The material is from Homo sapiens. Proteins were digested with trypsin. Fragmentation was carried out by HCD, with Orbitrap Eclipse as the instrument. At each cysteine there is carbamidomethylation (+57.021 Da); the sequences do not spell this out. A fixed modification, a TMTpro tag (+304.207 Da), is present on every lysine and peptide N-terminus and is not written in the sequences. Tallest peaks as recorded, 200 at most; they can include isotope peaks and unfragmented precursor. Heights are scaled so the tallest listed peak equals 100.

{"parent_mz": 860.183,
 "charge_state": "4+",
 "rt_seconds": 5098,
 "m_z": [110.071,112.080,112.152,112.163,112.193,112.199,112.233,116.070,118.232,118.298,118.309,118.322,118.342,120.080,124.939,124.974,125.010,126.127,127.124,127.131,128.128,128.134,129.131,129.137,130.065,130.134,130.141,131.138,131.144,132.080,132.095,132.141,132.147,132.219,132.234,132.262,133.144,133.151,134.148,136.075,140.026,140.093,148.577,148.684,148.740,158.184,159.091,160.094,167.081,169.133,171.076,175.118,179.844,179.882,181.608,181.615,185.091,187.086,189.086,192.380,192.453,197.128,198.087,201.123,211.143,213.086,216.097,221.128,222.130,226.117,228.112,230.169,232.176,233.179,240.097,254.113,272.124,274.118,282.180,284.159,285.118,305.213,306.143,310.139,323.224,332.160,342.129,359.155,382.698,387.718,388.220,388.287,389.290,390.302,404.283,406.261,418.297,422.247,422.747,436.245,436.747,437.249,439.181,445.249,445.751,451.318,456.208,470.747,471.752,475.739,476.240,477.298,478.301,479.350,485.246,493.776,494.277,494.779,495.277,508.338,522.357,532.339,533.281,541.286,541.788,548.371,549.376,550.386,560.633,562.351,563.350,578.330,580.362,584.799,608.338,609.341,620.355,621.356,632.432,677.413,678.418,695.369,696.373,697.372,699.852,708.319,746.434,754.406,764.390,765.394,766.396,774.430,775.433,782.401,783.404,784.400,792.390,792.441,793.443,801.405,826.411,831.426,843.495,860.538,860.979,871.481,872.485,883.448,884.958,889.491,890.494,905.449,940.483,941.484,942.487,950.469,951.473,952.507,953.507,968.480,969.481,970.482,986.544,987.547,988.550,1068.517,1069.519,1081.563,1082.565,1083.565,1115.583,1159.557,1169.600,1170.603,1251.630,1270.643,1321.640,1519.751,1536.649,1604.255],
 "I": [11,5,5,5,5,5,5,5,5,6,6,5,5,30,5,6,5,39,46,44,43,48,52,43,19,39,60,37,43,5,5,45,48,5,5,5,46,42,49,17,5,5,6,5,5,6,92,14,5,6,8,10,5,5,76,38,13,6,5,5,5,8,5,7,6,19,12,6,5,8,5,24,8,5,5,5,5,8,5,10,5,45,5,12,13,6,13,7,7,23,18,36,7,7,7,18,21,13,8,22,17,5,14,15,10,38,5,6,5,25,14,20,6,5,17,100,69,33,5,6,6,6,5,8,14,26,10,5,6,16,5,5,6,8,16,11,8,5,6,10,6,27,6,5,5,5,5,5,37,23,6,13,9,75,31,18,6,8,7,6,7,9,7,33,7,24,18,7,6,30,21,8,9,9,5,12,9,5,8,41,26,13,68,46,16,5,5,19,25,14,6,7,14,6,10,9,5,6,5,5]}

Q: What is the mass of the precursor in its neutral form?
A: Result 3436.703 Da; calc: (m/z − 1.00728) × 4.

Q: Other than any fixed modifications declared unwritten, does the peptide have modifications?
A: No modifications to list.

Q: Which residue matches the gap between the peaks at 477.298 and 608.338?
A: Difference 131.040, in line with methionine (M) (residue mass 131.040).

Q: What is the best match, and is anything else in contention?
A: TAMSSWLSTFTTSTSQSLTEPPDEKP (99%)

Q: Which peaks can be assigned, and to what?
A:
mz,ion
493.776,y6²⁺
159.091,Imm-W
782.401,b5
494.277,y6²⁺ isotope
986.544,y6
130.141,reporter
129.131,reporter
134.148,reporter
132.147,reporter
128.134,reporter
987.547,y6 isotope
133.144,reporter
127.124,reporter
132.141,reporter
305.213,cleaved tag
127.131,reporter
128.128,reporter
129.137,reporter
131.144,reporter
133.151,reporter
968.480,b6
130.134,reporter
126.127,reporter
131.138,reporter
764.390,b5-H2O
494.779,y6²⁺ 2nd isotope
783.404,b5 isotope
120.080,Imm-F
889.491,y5
695.369,b4
969.481,b6 isotope
548.371,y2
1082.565,b7 isotope
871.481,y5-H2O
387.718,y4-H2O²⁺
765.394,b5-H2O isotope
436.245,y5-H2O²⁺
890.494,y5 isotope
477.298,b2
213.086,int. PD
1081.563,b7
388.220,y4-H2O²⁺ isotope
872.485,y5-H2O isotope
406.261,b1
784.400,b5 2nd isotope
436.747,y5-H2O²⁺ isotope
988.550,y6 2nd isotope
562.351,int. EK
608.338,b3
445.249,y5²⁺
1083.565,b7 2nd isotope
160.094,Imm-W isotope
439.181,int. EPPD
342.129,int. PDE
774.430,y4-H2O
970.482,b6 2nd isotope
185.091,int. PD-CO
310.139,int. PPD
216.097,int. SQ
950.469,b6-H2O
609.341,b3 isotope
549.376,y2 isotope
677.413,y3
1251.630,b9-H2O
445.751,y5²⁺ isotope
940.483,a6
775.433,y4-H2O isotope
951.473,b6-H2O isotope
941.484,a6 isotope
274.118,int. SW
792.441,y4
171.076,int. ST-H2O
201.123,int. LS
793.443,y4 isotope
696.373,b4 isotope
1115.583,y7
478.301,b2 isotope
678.418,y3 isotope
766.396,b5-H2O 2nd isotope
754.406,a5
563.350,int. EK isotope
942.487,a6 2nd isotope
198.087,int. SQ-H2O
437.249,y5-H2O²⁺ 2nd isotope
116.070,y1
495.277,y6²⁺ 3rd isotope
697.372,b4 2nd isotope
189.086,int. ST

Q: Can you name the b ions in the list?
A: b1, b2, b3, b4, b5, b6 and b7.

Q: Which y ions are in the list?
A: y1, y2, y3, y4, y5, y6 and y7.

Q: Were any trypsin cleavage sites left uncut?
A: Count: 0.